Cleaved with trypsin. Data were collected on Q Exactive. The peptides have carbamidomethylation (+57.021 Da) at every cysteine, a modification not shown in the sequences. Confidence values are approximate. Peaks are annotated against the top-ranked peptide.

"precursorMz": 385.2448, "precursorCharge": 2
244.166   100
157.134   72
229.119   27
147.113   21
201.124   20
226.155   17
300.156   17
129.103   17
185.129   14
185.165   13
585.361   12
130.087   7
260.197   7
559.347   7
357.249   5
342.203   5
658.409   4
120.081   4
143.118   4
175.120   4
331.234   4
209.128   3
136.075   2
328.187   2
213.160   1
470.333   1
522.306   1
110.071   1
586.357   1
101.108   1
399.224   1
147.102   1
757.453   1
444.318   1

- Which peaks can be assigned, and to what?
  147.113 = y(1), 244.166 = y(2), 357.249 = y(3), 470.333 = y(4), 585.361 = y(5), 185.129 = b(2), 300.156 = b(3), 129.103 = y(1)-H2O, 130.087 = y(1)-NH3, 226.155 = y(2)-H2O, 157.134 = a(2), 201.124 = LD-CO internal, 229.119 = LD internal, 342.203 = LDI internal, 101.108 = immonium K

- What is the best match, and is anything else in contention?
  ALDIIPK [secure, 99%]